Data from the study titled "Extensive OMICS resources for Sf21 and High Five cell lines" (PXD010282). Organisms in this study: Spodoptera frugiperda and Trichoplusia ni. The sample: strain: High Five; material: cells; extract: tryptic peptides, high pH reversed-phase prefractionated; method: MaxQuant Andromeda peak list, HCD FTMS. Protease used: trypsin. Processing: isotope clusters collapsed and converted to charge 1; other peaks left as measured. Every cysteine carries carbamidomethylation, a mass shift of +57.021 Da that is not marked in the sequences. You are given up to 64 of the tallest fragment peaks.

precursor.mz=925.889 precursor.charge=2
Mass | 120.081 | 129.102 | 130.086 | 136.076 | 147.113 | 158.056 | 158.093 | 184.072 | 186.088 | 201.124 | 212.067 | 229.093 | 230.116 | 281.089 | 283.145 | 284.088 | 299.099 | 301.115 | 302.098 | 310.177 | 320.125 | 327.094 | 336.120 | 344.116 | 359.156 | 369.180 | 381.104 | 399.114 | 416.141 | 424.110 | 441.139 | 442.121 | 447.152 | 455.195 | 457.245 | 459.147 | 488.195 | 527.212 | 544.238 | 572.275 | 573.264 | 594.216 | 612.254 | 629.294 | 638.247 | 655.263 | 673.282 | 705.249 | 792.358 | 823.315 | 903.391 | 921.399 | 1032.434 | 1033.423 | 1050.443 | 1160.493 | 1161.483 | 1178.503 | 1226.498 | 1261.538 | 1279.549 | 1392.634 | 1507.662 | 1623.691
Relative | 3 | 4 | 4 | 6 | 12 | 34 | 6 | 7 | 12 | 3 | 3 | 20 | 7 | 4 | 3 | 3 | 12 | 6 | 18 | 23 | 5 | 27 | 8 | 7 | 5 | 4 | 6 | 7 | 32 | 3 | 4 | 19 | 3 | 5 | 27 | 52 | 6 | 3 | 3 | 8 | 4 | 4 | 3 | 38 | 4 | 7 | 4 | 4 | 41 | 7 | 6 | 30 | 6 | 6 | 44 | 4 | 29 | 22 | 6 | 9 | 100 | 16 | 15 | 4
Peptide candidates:
1. [+43.0058]-NADDITQEEYGDFYK, 65%
2. anything else, 35%
Observed mass: 1849.763 Da
Peak annotations: 147.11 y1 +K, 310.18 y2 +Y, 457.25 y3 +F, 572.28 y4 +D, 629.29 y5 +G, 792.36 y6 +Y, 921.40 y7 +E, 1050.44 y8 +E, 1178.50 y9 +Q, 1279.55 y10 +T, 1392.63 y11 +I, 1507.66 y12 +D, 158.06 b1 +[+43.0058]-N, 229.09 b2 +A, 344.12 b3 +D, 459.15 b4 +D, 673.28 b6 +IT, 129.10 y1-H2O, 130.09 y1-NH3, 903.39 y7-H2O, 1032.43 y8-H2O, 1033.42 y8-NH3, 1160.49 y9-H2O, 1161.48 y9-NH3, 1261.54 y10-H2O, 212.07 b2-NH3, 327.09 b3-NH3, 441.14 b4-H2O, 442.12 b4-NH3, 655.26 b6-H2O, 230.12 internal TQ, 302.10 internal ADD, 320.13 internal GDF, 336.12 internal YGD, 359.16 internal TQE, 120.08 imm(F), 136.08 imm(Y)